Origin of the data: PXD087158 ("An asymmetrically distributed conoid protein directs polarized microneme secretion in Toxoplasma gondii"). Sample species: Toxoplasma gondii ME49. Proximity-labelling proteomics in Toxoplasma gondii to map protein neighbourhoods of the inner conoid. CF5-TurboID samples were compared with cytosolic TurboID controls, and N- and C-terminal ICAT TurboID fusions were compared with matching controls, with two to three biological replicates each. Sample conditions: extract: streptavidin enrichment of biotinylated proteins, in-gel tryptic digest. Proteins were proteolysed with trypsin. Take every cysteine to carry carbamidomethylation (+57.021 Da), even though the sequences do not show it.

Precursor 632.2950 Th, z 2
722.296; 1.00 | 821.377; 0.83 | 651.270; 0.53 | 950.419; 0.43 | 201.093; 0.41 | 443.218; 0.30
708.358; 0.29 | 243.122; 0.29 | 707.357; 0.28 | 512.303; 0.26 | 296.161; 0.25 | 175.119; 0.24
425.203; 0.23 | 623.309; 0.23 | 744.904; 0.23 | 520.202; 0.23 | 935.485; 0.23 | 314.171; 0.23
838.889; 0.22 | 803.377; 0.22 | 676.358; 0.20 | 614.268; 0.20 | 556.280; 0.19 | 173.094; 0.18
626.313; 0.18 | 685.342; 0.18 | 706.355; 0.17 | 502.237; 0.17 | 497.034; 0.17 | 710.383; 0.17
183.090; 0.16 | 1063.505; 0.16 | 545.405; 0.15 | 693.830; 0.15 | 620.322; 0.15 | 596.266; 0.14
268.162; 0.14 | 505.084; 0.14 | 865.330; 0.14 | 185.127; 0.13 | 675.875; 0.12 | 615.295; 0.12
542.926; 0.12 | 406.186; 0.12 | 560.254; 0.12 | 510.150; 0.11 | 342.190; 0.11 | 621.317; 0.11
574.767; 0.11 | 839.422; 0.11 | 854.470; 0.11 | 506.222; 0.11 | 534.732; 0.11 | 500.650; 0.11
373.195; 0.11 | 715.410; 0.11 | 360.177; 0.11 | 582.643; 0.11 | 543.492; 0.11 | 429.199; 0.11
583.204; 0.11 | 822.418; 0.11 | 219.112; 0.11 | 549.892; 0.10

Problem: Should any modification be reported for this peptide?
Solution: No, none.

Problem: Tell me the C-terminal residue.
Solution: The residue is arginine (R).

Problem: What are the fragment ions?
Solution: 173.094 [a2], 175.119 [y1], 296.161 [b3-18], 314.171 [b3], 406.186 [y3], 425.203 [b4-18], 443.218 [b4], 651.270 [y5], 821.377 [y7], 950.419 [y8], 1063.505 [y9]

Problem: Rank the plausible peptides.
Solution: EALEVAMNACR, confident

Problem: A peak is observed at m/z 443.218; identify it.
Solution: At m/z 443.218 the ion is b4, which denotes the first 4 residues (EALE), charge 1+.

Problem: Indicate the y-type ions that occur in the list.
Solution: y1, y3, y5, y7, y8 and y9.